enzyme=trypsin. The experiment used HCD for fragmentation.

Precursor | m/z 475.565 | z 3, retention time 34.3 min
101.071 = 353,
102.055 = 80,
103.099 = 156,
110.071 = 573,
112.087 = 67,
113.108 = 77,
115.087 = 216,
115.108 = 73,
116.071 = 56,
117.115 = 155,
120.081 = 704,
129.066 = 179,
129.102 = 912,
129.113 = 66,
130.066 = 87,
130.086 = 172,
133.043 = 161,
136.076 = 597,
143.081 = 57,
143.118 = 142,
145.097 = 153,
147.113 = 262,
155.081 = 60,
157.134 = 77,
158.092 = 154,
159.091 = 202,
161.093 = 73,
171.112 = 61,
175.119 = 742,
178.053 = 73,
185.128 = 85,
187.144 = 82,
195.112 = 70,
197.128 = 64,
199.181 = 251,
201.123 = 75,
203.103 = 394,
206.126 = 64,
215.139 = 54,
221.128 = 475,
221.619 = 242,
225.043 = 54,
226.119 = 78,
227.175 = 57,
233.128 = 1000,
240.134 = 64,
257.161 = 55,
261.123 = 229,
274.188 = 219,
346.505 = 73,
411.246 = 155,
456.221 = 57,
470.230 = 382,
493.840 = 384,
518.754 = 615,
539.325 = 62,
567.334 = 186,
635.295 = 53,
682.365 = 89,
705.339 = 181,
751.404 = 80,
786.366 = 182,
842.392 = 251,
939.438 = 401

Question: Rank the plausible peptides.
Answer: GAPYPPC[+57.0215]DGVHVR
Assignment confidence: firm, 99%
Also possible: -

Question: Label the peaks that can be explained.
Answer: 101.071: a(2), 110.071: immonium H, 112.087: immonium R-NH3, 129.066: b(2), 129.113: immonium R, 133.043: immonium C(cam), 136.076: immonium Y, 158.092: y(1)-NH3, 175.119: y(1), 206.126: y(3)++, 226.119: b(3), 257.161: y(2)-NH3, 274.188: y(2), 411.246: y(3), 470.230: y(8)++, 518.754: y(9)++, 567.334: y(5), 682.365: y(6), 842.392: y(7), 939.438: y(8)